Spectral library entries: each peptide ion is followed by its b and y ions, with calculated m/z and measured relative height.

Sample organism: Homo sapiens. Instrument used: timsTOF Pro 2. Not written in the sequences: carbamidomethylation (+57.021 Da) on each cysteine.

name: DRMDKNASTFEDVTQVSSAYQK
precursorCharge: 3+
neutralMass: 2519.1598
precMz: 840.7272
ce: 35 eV
x: [275.171, 455.735, 518.203, 583.767, 596.304, 648.288, 683.336, 705.801, 751.362, 755.336, 760.341, 782.404, 805.859, 831.378, 869.889, 910.463, 918.410, 919.423, 962.939, 1011.511, 1019.457, 1041.974, 1123.505, 1125.023, 1225.606, 1354.649]
abundance: [4746, 5991, 3179, 2120, 2350, 5254, 7007, 4241, 4102, 10000, 2258, 4055, 2903, 3042, 3135, 1705, 3271, 3088, 4517, 3271, 1567, 4331, 2028, 2166, 1890, 2443]
ion: ["y2", "y8^2", "b4", "b10^2", "y5", "b11^2", "y6", "b12^2", "y13^2", "b13^2", "b6", "y7", "b14^2", "b7", "b15^2", "y8", "b8", "b16^2", "b17^2", "y9", "b9", "b19^2", "b20^2", "y20^2", "y11", "y12"]

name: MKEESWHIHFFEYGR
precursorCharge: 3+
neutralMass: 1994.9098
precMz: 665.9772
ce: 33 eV
x: [260.143, 389.185, 395.204, 478.225, 521.245, 524.246, 534.767, 589.774, 663.308, 671.315, 696.336, 791.339, 801.364, 804.373, 818.383, 868.894, 928.398, 932.942, 955.442, 1041.482, 1068.526, 1205.585]
abundance: [3252, 443, 3398, 936, 10000, 4631, 2905, 4138, 3843, 3645, 493, 4285, 2365, 4580, 4434, 5322, 2463, 4385, 3203, 3398, 1182, 3005]
ion: ["b2", "b3", "y3", "y7^2", "b8^2", "y4", "y8^2", "b9^2", "b10^2", "y5", "y10^2", "b6", "b12^2", "y12^2", "y6", "y13^2", "b7", "y14^2", "y7", "b8", "y8", "y9"]

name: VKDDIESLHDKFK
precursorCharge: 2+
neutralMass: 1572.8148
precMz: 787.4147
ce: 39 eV
x: [228.171, 422.276, 700.351, 787.383, 787.446, 874.478, 900.467, 1003.521, 1037.526, 1116.605, 1280.648, 1346.659, 1427.717]
abundance: [5771, 3821, 4958, 10000, 1057, 894, 4958, 5610, 732, 813, 8213, 3740, 4553]
ion: ["b2", "y3", "b6", "b7", "y6", "y7", "b8", "y8", "b9", "y9", "b11", "y11", "b12"]

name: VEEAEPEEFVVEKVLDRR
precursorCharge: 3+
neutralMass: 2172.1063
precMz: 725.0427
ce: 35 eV
x: [229.118, 331.220, 358.161, 429.198, 558.241, 695.396, 759.917, 786.494, 808.444, 872.965, 908.484, 973.005, 1037.526]
abundance: [8687, 4272, 3896, 3521, 4414, 3804, 4695, 3850, 10000, 5117, 3708, 2957, 3240]
ion: ["b2", "y2", "b3", "b4", "b5", "y11^2", "y12^2", "y6", "y13^2", "y14^2", "y15^2", "y16^2", "y17^2"]

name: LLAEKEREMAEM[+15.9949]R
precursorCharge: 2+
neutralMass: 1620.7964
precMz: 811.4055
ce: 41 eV
x: [322.154, 427.255, 653.275, 782.317, 840.494]
abundance: [8911, 6304, 7827, 10000, 6196]
ion: ["y2", "b4", "y5", "y6", "b7"]

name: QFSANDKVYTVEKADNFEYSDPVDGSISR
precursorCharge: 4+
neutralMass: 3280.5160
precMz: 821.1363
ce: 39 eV
x: [415.722, 473.235, 519.289, 598.283, 634.315, 733.384, 791.368, 830.437, 890.437, 945.464, 1032.496, 1064.495, 1195.559, 1226.551, 1324.602]
abundance: [6094, 6357, 4238, 5430, 10000, 1722, 4834, 8081, 1390, 2185, 3774, 6357, 596, 6558, 3047]
ion: ["y8^2", "y9^2", "y5", "y11^2", "y6", "y7", "b7", "y8", "b8", "y9", "y10", "y19^2", "y11", "b21^2", "y12"]

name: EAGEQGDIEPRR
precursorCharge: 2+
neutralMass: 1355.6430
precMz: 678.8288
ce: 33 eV
x: [428.273, 557.315, 670.399, 687.258, 785.426, 800.342, 929.385]
abundance: [5063, 4177, 8989, 10000, 8101, 8735, 7974]
ion: ["y3", "y4", "y5", "b7", "y6", "b8", "b9"]

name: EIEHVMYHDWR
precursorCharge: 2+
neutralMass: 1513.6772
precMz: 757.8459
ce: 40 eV
x: [361.198, 476.225, 509.235, 608.304, 613.284, 739.344, 776.347, 902.408, 907.388, 1006.456, 1039.467, 1143.515, 1154.494, 1272.558]
abundance: [10000, 3945, 4221, 8442, 3486, 7705, 5229, 4036, 7158, 8164, 5044, 3579, 7524, 1743]
ion: ["y2", "y3", "b4", "b5", "y4", "b6", "y5", "b7", "y6", "y7", "b8", "y8", "b9", "y9"]

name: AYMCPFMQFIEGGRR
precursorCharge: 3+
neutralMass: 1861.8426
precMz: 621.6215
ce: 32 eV
x: [235.108, 344.198, 445.263, 547.282, 620.816, 669.343, 749.358, 814.878, 834.458, 896.410, 962.517, 1093.557, 1628.749]
abundance: [3582, 4412, 2795, 3538, 4148, 10000, 4585, 9736, 2883, 1703, 2532, 2445, 393]
ion: ["b2", "y6^2", "y4", "y9^2", "y10^2", "y11^2", "y12^2", "y13^2", "y7", "y14^2", "y8", "y9", "y13"]

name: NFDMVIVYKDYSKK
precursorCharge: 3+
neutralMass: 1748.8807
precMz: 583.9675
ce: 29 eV
x: [263.155, 515.782, 525.303, 572.324, 607.254, 621.858, 640.330, 687.378, 744.892, 768.425, 818.426, 931.488, 1030.557, 1143.641]
abundance: [3926, 5703, 5830, 10000, 5459, 4785, 1841, 7241, 7241, 4050, 5522, 3005, 1350, 2761]
ion: ["y4^2", "y8^2", "y4", "y9^2", "b5", "y10^2", "y5", "y11^2", "y12^2", "y6", "y13^2", "y7", "y8", "y9"]

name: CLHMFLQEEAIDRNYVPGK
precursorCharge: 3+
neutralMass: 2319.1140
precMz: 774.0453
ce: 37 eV
x: [301.187, 400.255, 411.181, 542.221, 563.319, 566.809, 630.281, 631.330, 677.362, 689.290, 695.852, 802.374, 816.423, 822.387, 889.957, 930.432, 948.490, 955.477, 960.940, 1010.474, 1024.007, 1059.475, 1132.611, 1259.555, 1487.666]
abundance: [7944, 4197, 2544, 3347, 2856, 3884, 3972, 2500, 3081, 1384, 5269, 848, 4465, 2947, 5757, 2142, 2991, 2188, 2812, 10000, 5981, 2590, 1964, 1786, 1384]
ion: ["y3", "y4", "b3", "b4", "y5", "y10^2", "b10^2", "y11^2", "y6", "b5", "y12^2", "b6", "y14^2", "b13^2", "y15^2", "b7", "y8", "y16^2", "b15^2", "b16^2", "y17^2", "b8", "y10", "b10", "b12"]